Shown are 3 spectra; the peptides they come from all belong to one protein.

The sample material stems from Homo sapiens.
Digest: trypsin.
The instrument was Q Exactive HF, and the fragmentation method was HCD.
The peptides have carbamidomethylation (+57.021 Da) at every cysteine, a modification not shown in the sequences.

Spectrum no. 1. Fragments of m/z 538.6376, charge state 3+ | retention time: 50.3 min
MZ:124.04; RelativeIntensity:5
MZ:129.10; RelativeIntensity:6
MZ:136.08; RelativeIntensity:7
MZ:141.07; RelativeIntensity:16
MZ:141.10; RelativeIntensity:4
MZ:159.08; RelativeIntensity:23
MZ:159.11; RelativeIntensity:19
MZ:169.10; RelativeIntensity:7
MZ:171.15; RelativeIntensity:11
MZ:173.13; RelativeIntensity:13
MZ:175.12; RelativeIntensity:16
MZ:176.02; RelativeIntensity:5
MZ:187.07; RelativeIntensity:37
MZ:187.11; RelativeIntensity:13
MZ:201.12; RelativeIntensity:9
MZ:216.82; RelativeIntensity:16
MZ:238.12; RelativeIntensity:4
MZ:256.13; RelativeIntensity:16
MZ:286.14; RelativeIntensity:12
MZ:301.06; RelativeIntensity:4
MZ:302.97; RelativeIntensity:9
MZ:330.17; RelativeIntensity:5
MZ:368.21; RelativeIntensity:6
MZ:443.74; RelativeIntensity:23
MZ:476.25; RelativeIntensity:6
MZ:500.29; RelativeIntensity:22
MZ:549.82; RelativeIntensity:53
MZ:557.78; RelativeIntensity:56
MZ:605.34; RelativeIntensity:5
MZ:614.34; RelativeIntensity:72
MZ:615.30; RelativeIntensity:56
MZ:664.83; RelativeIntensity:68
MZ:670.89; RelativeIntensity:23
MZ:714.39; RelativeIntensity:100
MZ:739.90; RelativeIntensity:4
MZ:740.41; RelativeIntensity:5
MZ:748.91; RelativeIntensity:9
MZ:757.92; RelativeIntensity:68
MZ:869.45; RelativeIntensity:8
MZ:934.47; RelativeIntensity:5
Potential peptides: {"VSSLEVLPNRVASSR": 0.99}
Assigned peaks: 714.39 -> y(13)^2; 614.34 -> y(11)^2; 757.92 -> y(14)^2; 549.82 -> y(10)^2; 159.08 -> int AS; 443.74 -> y(8)^2; 670.89 -> y(12)^2; 500.29 -> y(9)^2; 159.11 -> a(2); 141.07 -> int AS-H2O; 256.13 -> b(3)-H2O; 175.12 -> y(1); 187.11 -> b(2); 173.13 -> int SL-CO; 201.12 -> int SL; 748.91 -> y(14)-H2O^2; 869.45 -> y(8)-NH3; 169.10 -> b(2)-H2O; 605.34 -> y(11)-H2O^2; 330.17 -> int SLE

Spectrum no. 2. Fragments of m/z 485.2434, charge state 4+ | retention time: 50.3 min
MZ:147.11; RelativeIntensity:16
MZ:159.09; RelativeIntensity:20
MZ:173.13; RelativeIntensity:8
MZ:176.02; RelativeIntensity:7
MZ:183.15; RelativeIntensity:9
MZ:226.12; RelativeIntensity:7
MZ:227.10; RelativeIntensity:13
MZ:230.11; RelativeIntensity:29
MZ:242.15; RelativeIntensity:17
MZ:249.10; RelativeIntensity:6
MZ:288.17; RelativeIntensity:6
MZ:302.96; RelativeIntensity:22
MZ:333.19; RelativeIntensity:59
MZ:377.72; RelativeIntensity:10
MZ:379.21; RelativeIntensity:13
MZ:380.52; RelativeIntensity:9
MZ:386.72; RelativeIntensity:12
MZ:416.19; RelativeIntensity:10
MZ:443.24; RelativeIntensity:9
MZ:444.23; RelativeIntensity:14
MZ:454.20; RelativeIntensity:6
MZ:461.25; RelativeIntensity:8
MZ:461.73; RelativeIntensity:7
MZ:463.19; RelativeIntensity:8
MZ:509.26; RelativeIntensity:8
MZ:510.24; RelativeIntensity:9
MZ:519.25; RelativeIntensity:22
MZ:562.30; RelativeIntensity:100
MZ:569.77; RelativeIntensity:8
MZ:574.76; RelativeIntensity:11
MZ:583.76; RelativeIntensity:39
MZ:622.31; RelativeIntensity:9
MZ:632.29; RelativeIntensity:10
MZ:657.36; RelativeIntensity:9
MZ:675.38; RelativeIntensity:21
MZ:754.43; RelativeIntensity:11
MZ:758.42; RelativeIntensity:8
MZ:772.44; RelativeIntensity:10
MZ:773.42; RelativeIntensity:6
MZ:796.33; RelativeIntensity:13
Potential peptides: {"IQHGWKDGDEPLTQWK": 0.99}
Assigned peaks: 562.30 -> y(4); 333.19 -> y(2); 583.76 -> b(10)^2; 230.11 -> int TQ; 519.25 -> b(9)^2; 675.38 -> y(5); 159.09 -> imm. W; 242.15 -> b(2); 147.11 -> y(1); 444.23 -> y(3)-NH3; 379.21 -> b(3); 227.10 -> int EP; 386.72 -> y(6)^2; 574.76 -> b(10)-H2O^2; 754.43 -> y(6)-H2O; 377.72 -> y(6)-H2O^2; 416.19 -> int TQW; 772.44 -> y(6); 632.29 -> b(11)^2; 622.31 -> b(5); 443.24 -> y(3)-H2O; 510.24 -> b(9)-H2O^2; 461.25 -> y(3); 461.73 -> b(8)^2

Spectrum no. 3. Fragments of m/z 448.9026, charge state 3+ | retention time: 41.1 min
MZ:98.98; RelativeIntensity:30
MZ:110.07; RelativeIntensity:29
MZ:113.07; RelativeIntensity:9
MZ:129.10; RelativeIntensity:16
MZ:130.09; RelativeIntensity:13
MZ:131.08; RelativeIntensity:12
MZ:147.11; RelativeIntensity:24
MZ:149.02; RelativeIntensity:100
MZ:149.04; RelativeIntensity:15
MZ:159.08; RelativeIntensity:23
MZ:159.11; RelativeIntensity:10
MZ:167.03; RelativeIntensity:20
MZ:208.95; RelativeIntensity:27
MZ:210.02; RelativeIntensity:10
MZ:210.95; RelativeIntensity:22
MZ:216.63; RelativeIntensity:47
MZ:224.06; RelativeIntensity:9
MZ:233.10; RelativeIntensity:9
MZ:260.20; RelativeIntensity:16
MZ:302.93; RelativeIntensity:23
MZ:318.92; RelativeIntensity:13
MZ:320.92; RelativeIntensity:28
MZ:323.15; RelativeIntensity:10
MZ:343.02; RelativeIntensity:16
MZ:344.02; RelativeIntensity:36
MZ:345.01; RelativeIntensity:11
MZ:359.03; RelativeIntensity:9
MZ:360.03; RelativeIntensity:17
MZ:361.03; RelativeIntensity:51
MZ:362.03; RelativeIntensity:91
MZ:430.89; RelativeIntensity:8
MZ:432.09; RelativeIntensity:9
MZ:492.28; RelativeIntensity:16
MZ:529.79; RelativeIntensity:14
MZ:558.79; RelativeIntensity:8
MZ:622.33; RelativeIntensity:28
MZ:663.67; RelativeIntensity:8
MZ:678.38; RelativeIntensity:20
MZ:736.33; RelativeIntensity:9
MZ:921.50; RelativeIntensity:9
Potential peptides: {"TGAGHGSVSVTMIK": 0.99}
Assigned peaks: 110.07 -> imm. H; 622.33 -> y(13)^2; 147.11 -> y(1); 159.08 -> b(2); 678.38 -> y(6); 129.10 -> y(1)-H2O; 260.20 -> y(2); 492.28 -> y(4); 529.79 -> y(10)^2; 130.09 -> y(1)-NH3; 131.08 -> a(2); 323.15 -> int GAGH; 921.50 -> y(9); 736.33 -> b(9)-H2O

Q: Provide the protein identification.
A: Spindlin-3 (SPIN3, Q5JUX0).

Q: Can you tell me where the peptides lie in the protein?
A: TGAGHGSVSVTMIK (16-29), IQHGWKDGDEPLTQWK (54-69), VSSLEVLPNRVASSR (104-118).

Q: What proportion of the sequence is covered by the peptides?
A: Coverage 17% (45/258 residues).